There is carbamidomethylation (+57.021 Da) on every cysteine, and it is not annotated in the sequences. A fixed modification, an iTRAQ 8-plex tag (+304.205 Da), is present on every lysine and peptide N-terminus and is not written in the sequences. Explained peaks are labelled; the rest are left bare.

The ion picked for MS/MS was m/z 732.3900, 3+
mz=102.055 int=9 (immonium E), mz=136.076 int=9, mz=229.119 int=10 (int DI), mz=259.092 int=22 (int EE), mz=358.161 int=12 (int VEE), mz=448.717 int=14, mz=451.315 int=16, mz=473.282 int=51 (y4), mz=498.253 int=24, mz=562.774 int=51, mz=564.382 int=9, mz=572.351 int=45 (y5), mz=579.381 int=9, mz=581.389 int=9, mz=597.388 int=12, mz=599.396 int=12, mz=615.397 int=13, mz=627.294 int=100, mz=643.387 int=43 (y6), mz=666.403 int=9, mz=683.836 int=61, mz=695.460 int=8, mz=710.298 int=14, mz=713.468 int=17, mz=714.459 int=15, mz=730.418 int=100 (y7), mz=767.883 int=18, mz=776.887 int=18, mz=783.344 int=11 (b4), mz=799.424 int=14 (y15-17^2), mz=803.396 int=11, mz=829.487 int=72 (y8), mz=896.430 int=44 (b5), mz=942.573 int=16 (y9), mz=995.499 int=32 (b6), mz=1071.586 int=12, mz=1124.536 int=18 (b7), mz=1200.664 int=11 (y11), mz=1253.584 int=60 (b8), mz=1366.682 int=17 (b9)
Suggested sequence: EM(+15.99)SDIVEELVSAVGLQR (very strong)
Elemental formula: C86[13C]7H159N24[15N]O33S
Calculated monoisotopic mass: 2194.1458 Da
Explained intensity: 56%
Bond coverage: 10 of 16
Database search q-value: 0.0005
Protein match: Uncharacterized protein (PTTT1_LOCUS4547, A0A8J9RYY5)
Residues: 73-89
Protein's organism: Phaeodactylum tricornutum
Observed mass: 2194.148 Da

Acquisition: The sample was sourced from Phaeodactylum tricornutum. Sample conditions: material: cells. The proteins were cleaved with trypsin. Mass spectrometer: LTQ Orbitrap Velos.